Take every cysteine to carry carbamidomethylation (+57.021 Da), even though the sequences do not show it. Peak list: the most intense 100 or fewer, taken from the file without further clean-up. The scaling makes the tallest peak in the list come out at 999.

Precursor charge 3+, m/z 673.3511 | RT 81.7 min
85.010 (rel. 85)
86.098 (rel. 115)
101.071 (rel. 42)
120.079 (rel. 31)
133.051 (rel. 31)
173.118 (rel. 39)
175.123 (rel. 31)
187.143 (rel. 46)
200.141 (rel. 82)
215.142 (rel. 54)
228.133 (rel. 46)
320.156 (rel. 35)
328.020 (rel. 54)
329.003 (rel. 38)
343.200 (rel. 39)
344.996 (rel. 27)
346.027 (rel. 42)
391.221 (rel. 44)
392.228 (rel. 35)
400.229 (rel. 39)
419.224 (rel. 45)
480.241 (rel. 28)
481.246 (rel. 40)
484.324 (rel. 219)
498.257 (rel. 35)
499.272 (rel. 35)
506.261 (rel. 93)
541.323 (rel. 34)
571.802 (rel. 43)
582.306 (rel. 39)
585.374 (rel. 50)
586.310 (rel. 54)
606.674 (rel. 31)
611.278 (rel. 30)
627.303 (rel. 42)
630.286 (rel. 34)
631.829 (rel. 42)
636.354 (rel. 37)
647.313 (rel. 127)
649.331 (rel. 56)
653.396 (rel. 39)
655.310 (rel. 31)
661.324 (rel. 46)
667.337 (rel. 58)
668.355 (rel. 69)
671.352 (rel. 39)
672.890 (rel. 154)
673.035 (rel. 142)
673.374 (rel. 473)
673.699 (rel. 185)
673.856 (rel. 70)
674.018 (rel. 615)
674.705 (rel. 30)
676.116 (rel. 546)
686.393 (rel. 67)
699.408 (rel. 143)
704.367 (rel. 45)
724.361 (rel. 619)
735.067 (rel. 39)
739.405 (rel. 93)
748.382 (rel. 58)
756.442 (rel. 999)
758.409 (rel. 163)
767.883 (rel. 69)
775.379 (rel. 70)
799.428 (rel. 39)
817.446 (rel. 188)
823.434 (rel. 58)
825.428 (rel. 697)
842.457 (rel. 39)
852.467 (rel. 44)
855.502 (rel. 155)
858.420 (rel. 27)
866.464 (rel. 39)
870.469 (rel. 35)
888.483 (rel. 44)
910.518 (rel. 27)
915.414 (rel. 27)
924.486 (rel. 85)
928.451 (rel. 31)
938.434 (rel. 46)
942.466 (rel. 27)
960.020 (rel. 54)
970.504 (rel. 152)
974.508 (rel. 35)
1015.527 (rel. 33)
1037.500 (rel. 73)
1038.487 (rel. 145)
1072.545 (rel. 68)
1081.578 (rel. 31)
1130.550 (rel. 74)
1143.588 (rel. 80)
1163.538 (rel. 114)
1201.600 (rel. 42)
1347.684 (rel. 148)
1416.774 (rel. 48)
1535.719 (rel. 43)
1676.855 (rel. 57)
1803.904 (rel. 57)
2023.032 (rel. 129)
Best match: TLQYPTIADCVGNTPLVR, probability 99%
Elemental formula: C88H144N24O28S; Calculated monoisotopic mass: 2017.0303 Da; Precursor mass error: +0.6 ppm; Cleavages seen: 12 of 17; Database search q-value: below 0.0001; Measured neutral mass: 2017.031 Da
Annotation: 484.324 is y4, 585.374 is y5, 699.408 is y6, 756.442 is y7, 855.502 is y8, 1015.527 is y9, 1130.550 is y10, 1201.600 is y11, 1803.904 is y16, 215.142 is b2, 343.200 is b3, 506.261 is b4, 704.367 is b6, 817.446 is b7, 888.483 is b8, 1163.538 is b10, 739.405 is y7-NH3, 499.272 is y9-H2O^2+, 649.331 is y12-NH3^2+, 748.382 is y14-NH3^2+, 799.428 is b7-H2O, 870.469 is b8-H2O, 187.143 is a2, 667.337 is precursor-H2O^3+, 498.257 is internal PTIAD, 86.098 is L/I immonium, 101.071 is Q immonium

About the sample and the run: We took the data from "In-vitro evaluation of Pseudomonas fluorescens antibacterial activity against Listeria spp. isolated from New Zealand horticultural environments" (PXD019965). In terms of species, the sample is from Pseudomonas fluorescens. Recorded for this sample: material: cells; medium: BHI broth; time: 24 h growth; extract: whole-cell lysate, tryptic digest. The proteins underwent trypsin digestion. Data acquired on TripleTOF 6600.